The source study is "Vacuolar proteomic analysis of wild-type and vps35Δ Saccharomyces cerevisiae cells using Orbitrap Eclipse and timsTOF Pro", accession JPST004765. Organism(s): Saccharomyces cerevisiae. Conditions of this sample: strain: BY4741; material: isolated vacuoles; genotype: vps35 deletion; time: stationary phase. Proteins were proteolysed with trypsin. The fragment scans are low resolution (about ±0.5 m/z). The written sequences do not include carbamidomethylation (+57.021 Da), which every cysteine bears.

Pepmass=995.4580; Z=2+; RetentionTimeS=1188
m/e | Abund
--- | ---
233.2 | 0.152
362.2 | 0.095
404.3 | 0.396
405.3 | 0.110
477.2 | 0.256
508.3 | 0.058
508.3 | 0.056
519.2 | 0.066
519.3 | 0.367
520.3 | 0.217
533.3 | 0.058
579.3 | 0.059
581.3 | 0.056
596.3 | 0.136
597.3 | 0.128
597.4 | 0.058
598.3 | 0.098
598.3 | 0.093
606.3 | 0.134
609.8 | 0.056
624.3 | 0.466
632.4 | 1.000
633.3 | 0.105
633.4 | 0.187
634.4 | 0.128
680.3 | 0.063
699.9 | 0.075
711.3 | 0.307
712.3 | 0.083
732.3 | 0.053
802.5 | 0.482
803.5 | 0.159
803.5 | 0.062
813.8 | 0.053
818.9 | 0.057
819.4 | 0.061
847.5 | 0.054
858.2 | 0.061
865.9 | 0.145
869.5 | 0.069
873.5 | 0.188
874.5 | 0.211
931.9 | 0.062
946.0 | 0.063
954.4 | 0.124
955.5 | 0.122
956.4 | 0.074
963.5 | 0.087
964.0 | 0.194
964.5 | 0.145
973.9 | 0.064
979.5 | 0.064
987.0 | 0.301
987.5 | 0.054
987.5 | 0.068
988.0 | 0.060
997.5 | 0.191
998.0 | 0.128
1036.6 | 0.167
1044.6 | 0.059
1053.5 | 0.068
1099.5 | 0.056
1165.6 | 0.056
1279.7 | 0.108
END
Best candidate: M[+15.9949]ITDFSNEYAGILDGEAK (firm, 99%)
PTMs: oxidation on M1
Theoretical neutral mass: 1988.9037 Da
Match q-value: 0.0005
Source protein: Vacuolar protein sorting-associated protein 1 (VPS1, P21576)
Species: Saccharomyces cerevisiae
Peptide ends: one end was not made by the enzyme
Annotation: 233.2 -> a2, 362.2 -> b3, 404.3 -> y4, 405.3 -> y4 isotope, 477.2 -> b4, 519.3 -> y5, 596.3 -> a5, 606.3 -> b5-H2O, 624.3 -> b5, 632.4 -> y6, 633.3 -> y6 isotope, 711.3 -> b6, 712.3 -> b6 isotope, 802.5 -> y8, 803.5 -> y8 isotope, 873.5 -> y9, 954.4 -> b8, 1036.6 -> y10, 1099.5 -> b9-H2O, 1165.6 -> y11, 1279.7 -> y12